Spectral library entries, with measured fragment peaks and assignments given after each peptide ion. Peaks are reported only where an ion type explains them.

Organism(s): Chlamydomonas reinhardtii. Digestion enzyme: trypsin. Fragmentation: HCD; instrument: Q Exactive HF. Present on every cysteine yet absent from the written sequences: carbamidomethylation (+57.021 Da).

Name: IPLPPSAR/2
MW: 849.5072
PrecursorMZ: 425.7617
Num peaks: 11
175.119 124 y1
183.149 621 a2
211.144 519 b2
264.150 897 y5++
312.177 104 y6-NH3++
395.230 62 internal-LPPS
430.240 216 y4
510.270 67 y5-NH3
527.293 999 y5
640.378 205 y6
737.434 154 y7
Conf.: 0.99

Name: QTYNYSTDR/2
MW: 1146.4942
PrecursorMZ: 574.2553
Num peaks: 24
101.071 127 a1
112.087 58 immonium R-NH3
136.076 999 immonium Y
158.092 110 y1-NH3
175.119 715 y1
202.119 108 a2
212.103 294 b2-H2O
213.088 76 b2-NH3
230.113 96 b2
250.118 56 internal-YN-CO
273.119 63 y2-NH3
278.113 156 internal-YN
290.146 62 y2
375.166 59 b3-H2O
391.195 138 y3
478.225 409 y4
489.212 51 b4-H2O
565.249 320 precursor-H2O++
641.289 290 y5
738.305 150 y6-NH3
755.330 304 y6
901.363 40 y7-NH3
918.394 339 y7
1019.447 84 y8
Conf.: 0.99

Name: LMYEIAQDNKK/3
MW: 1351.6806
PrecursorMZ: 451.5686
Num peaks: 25
101.072 169 immonium Q
102.055 63 immonium E
104.053 285 immonium M
129.102 296 y1-H2O
130.086 79 y1-NH3
136.076 999 immonium Y
147.113 148 y1
217.137 653 a2
245.132 133 b2
275.210 87 y2
352.191 81 y6++
389.252 155 y3
406.199 70 internal-YEI
408.734 46 y7++
424.153 136 internal-MYE
464.252 93 y8-H2O++
487.255 49 y4-NH3
504.279 178 y4
554.781 52 y9++
615.312 91 y5-NH3
632.335 107 y5
686.350 76 y6-NH3
703.372 459 y6
816.456 339 y7
945.498 163 y8
Conf.: 0.99